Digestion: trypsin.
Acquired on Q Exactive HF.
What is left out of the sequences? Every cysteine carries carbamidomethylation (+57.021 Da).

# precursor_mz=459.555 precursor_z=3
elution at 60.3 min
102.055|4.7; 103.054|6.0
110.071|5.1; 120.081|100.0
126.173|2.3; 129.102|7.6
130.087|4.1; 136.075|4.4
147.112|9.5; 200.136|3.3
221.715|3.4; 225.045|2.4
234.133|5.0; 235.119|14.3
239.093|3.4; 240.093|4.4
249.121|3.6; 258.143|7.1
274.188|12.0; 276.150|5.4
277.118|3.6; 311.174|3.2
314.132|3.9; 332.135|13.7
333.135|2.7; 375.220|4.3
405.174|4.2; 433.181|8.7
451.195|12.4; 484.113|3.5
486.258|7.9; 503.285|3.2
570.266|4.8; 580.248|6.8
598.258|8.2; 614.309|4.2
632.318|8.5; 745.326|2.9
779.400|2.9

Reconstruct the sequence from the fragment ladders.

The uncharged mass of the precursor at m/z 459.555 (3+) is 1375.643 Da.

Starting from water plus a proton (19.018), the y series reads from the C-terminus:
y1 147.112: +128.094 = K
y2 276.150: +129.038 = E
y3 375.220: +99.070 = V
y4 503.285: +128.065 = Q
y5 632.318: +129.033 = E
y6 779.400: +147.082 = F
Step from the final y ion to the whole peptide (MH+): 597.25 = residues left unassigned

Beginning at a proton (1.007), read the b ions from the N-terminus:
b2 235.119: +234.112 = a mass that would fit A + Y, or F + S, or H + P
b4 451.195: +216.076 = a mass that would fit D + T, or E + S
b5 598.258: +147.063 = F
b6 745.326: +147.068 = F

From these steps alone: <gap 234.112><gap 216.076>FFEQVEK.

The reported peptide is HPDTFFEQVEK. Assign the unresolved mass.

234.112 = HP (calculated 234.112)
216.076 = DT (calculated 216.075)
Peptide mass: 1375.641 Da (calculated).

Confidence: 0.99
What each peak is: 147.11 is y1 +K, 276.15 is y2 +E, 375.22 is y3 +V, 503.29 is y4 +Q, 632.32 is y5 +E, 779.40 is y6 +F, 235.12 is b2 +HP, 451.20 is b4 +DT, 598.26 is b5 +F, 745.33 is b6 +F, 129.10 is y1-H2O, 130.09 is y1-NH3, 258.14 is y2-H2O, 486.26 is y4-NH3, 614.31 is y5-H2O, 332.14 is b3-H2O, 433.18 is b4-H2O, 580.25 is b5-H2O, 570.27 is a5, 249.12 is TF internal, 277.12 is FE internal, 314.13 is PDT internal, 405.17 is FEQ internal, 102.06 is imm E, 110.07 is imm H, 120.08 is imm F